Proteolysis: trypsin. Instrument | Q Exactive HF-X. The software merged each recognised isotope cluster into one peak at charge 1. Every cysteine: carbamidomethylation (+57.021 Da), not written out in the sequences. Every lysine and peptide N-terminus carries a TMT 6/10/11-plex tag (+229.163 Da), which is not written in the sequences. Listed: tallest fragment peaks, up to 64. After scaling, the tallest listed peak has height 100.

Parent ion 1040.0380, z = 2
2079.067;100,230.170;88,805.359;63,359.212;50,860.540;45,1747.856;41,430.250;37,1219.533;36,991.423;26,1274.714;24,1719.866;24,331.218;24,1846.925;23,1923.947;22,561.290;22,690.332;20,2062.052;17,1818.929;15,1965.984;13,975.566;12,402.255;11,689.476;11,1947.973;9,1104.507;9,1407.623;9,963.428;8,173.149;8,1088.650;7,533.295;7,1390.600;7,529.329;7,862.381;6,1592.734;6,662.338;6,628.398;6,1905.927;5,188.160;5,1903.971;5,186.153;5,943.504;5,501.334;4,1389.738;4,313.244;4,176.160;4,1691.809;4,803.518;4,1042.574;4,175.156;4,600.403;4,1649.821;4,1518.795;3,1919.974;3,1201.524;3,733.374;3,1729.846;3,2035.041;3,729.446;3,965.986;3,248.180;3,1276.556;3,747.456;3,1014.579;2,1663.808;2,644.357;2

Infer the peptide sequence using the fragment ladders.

Precursor: m/z 1040.0380; charge: 2+; neutral mass: 2078.061 Da.

The y series is read from the C-terminus and starts from water plus a proton (19.018):
y? 689.476: +670.458 = residues not identified by this step
y? 803.518: +114.042 = N
y? 860.540: +57.022 = G
y? 975.566: +115.026 = D
y? 1088.650: +113.084 = L/I
y? 1274.714: +186.064 = perhaps W, or A + D, or E + G (order unknown)
y? 1389.738: +115.024 = D
y? 1518.795: +129.057 = E
y? 1649.821: +131.026 = M
MH+ minus the last y ion: 429.25 = perhaps A + E, after taking off the terminal +229.16 (order unknown)

The b ions, taken from the N-terminus, build up from a proton (1.007):
b1 359.212: +358.205 = E with the terminal +229.16
b2 430.250: +71.038 = A
b3 561.290: +131.040 = M
b4 690.332: +129.042 = E
b5 805.359: +115.027 = D
b6 862.381: +57.022 = G
b7 991.423: +129.042 = E
b8 1104.507: +113.084 = L/I
b9 1219.533: +115.026 = D
b10 1276.556: +57.023 = G
b11 1390.600: +114.044 = N
b12 1747.856: +357.256 = K(+229.16)
b13 1846.925: +99.069 = V
b14 1947.973: +101.048 = T
Going from the last b ion to the whole peptide (MH+ minus water): 113.09 = L/I

The peptide EAMEDGEIDGNKVTL is the match, with a theoretical mass of 2078.061 Da. These steps cannot tell L from I.

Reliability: high
Annotated peaks:
| m/z | ion |
|---|---|
| 230.170 | cleaved tag |
| 331.218 | a1 |
| 359.212 | b1 |
| 402.255 | a2 |
| 430.250 | b2 |
| 529.329 | GNK internal |
| 533.295 | a3 |
| 561.290 | b3 |
| 628.398 | GNKV internal |
| 644.357 | DGNK internal |
| 662.338 | a4 |
| 689.476 | y4 |
| 690.332 | b4 |
| 803.518 | y5 |
| 805.359 | b5 |
| 860.540 | y6 |
| 862.381 | b6 |
| 963.428 | a7 |
| 975.566 | y7 |
| 991.423 | b7 |
| 1088.650 | y8 |
| 1104.507 | b8 |
| 1201.524 | b9-H2O |
| 1219.533 | b9 |
| 1274.714 | y10 |
| 1276.556 | b10 |
| 1389.738 | y11 |
| 1390.600 | b11 |
| 1518.795 | y12 |
| 1649.821 | y13 |
| 1719.866 | a12 |
| 1729.846 | b12-H2O |
| 1747.856 | b12 |
| 1818.929 | a13 |
| 1846.925 | b13 |
| 1919.974 | a14 |
| 1947.973 | b14 |
| 2079.067 | p |